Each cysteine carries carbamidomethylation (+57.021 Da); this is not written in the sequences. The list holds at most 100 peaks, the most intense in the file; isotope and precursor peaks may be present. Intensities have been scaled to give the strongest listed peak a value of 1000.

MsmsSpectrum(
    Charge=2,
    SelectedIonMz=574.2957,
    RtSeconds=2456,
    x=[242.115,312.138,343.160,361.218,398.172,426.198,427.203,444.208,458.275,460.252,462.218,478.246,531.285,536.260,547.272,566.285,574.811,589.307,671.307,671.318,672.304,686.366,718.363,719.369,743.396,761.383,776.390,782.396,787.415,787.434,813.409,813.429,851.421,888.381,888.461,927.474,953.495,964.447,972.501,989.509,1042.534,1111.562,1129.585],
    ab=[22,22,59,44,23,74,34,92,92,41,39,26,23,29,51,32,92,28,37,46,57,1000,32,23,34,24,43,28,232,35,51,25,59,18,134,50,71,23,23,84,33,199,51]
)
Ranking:
* SATTTPMPSVR - 99%
Modifications: none
Formula: C47H82N14O17S
Error: +5.7 ppm
Matched intensity: 60%
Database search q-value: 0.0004
Observed mass: 1146.577 Da
Order taken from the database: S1-A2, S9-R11
Peak annotations:
y6	686.37
y7	787.42
y8	888.46
y4	458.28
b5-H2O	444.21
y9	989.51
b4-H2O	343.16
b7-H2O	672.30
y3	361.22
b5	462.22
internal TPMP	427.20
y10-H2O	1042.53
y5	589.31
b3-H2O	242.12

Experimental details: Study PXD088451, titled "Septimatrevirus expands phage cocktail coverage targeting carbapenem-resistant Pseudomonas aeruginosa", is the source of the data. Enzyme: trypsin. The spectra were recorded on timsTOF HT.